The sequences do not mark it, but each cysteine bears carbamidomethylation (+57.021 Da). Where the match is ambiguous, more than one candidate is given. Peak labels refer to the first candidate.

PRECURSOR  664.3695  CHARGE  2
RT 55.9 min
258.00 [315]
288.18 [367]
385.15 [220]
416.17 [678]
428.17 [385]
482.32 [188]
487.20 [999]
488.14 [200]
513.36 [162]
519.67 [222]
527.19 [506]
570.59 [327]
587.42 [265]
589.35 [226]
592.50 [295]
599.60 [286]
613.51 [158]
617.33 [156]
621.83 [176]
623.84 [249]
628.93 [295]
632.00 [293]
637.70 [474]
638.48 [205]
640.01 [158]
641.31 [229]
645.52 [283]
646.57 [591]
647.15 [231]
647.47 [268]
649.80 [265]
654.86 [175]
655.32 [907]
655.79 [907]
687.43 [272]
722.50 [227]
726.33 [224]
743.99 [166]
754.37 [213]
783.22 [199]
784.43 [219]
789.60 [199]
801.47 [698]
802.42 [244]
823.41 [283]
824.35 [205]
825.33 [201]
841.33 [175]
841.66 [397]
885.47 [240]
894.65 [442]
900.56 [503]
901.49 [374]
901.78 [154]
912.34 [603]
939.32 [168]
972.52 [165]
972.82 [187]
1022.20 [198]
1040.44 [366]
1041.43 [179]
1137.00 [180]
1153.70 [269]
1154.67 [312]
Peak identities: 487.20 = y4; 655.32 = prec-H2O 2+; 801.47 = y7; 416.17 = y3; 912.34 = b10; 527.19 = b6; 900.56 = y8; 428.17 = b5; 901.49 = y8 M+1; 288.18 = y2; 1040.44 = b11; 258.00 = a3; 628.93 = y12 2+; 823.41 = b9-H2O; 687.43 = y6; 1153.70 = b12; 802.42 = y7 M+1; 641.31 = b7; 488.14 = y4 M+1; 1041.43 = b11 M+1; 841.33 = b9
First choice: AVDAAVNTVAQIR 99%
Modified residues: none
Intensity explained: 44%
Cleavages seen: 8 of 12
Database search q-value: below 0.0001
Precursor neutral mass: 1326.724 Da

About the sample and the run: Species sampled: Escherichia coli. Recorded for this sample: material: cells. Peptides were generated by digestion with trypsin. The data come from LTQ Orbitrap Elite. Fragment m/z values are accurate only to about 0.5.